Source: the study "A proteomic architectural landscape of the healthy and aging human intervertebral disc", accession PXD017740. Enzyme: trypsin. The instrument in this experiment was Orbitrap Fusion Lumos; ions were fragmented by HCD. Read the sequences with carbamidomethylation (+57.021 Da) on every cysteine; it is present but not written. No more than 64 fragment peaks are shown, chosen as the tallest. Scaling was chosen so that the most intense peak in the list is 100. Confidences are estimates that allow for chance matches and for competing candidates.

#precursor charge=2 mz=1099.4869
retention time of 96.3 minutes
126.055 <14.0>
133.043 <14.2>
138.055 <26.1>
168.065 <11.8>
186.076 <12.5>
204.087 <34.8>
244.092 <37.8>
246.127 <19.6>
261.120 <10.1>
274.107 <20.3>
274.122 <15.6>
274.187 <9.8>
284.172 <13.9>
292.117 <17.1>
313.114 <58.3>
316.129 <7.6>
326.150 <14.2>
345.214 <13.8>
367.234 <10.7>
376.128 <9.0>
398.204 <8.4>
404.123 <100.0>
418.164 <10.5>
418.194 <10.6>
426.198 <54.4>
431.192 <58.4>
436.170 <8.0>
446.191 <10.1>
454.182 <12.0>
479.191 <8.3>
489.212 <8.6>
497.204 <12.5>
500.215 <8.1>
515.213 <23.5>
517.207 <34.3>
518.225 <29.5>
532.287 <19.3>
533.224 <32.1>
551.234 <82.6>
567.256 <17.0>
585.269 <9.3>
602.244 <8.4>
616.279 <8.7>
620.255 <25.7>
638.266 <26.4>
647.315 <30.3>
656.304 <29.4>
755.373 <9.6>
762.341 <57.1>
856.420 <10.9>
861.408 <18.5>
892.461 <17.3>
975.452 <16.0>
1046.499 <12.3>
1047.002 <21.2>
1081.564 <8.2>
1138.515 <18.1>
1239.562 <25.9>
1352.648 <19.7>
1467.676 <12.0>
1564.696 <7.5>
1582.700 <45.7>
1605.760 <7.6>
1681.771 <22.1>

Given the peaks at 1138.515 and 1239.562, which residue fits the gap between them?
It works out to 101.047, which fits threonine (T) (residue mass 101.048).

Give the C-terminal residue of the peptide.
Lysine, written K.

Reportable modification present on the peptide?
Yes. Reportable: deamidation on N13.

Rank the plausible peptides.
1) DQCIVDDITYNVN[Deamidated]DTFHK, 99%

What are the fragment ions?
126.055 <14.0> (unknown)
133.043 <14.2> (imm. C(cam))
138.055 <26.1> (unknown)
168.065 <11.8> (unknown)
186.076 <12.5> (unknown)
204.087 <34.8> (unknown)
244.092 <37.8> (b2)
246.127 <19.6> (unknown)
261.120 <10.1> (unknown)
274.107 <20.3> (unknown)
274.122 <15.6> (unknown)
274.187 <9.8> (unknown)
284.172 <13.9> (y2)
292.117 <17.1> (unknown)
313.114 <58.3> (unknown)
316.129 <7.6> (unknown)
326.150 <14.2> (unknown)
345.214 <13.8> (unknown)
367.234 <10.7> (unknown)
376.128 <9.0> (a3)
398.204 <8.4> (unknown)
404.123 <100.0> (b3)
418.164 <10.5> (unknown)
418.194 <10.6> (unknown)
426.198 <54.4> (unknown)
431.192 <58.4> (unknown)
436.170 <8.0> (unknown)
446.191 <10.1> (unknown)
454.182 <12.0> (unknown)
479.191 <8.3> (unknown)
489.212 <8.6> (a4)
497.204 <12.5> (unknown)
500.215 <8.1> (unknown)
515.213 <23.5> (unknown)
517.207 <34.3> (b4)
518.225 <29.5> (unknown)
532.287 <19.3> (y4)
533.224 <32.1> (unknown)
551.234 <82.6> (unknown)
567.256 <17.0> (unknown)
585.269 <9.3> (unknown)
602.244 <8.4> (unknown)
616.279 <8.7> (b5)
620.255 <25.7> (unknown)
638.266 <26.4> (unknown)
647.315 <30.3> (y5)
656.304 <29.4> (unknown)
755.373 <9.6> (unknown)
762.341 <57.1> (y6)
856.420 <10.9> (unknown)
861.408 <18.5> (y7)
892.461 <17.3> (unknown)
975.452 <16.0> (y8)
1046.499 <12.3> (unknown)
1047.002 <21.2> (unknown)
1081.564 <8.2> (unknown)
1138.515 <18.1> (y9)
1239.562 <25.9> (y10)
1352.648 <19.7> (y11)
1467.676 <12.0> (y12)
1564.696 <7.5> (y13-H2O)
1582.700 <45.7> (y13)
1605.760 <7.6> (unknown)
1681.771 <22.1> (y14)

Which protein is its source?
Fibronectin (FN1, P02751), residues 516 to 533.

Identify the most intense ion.
m/z 404.123, ion b3, the first 3 residues (DQC), charge 1+.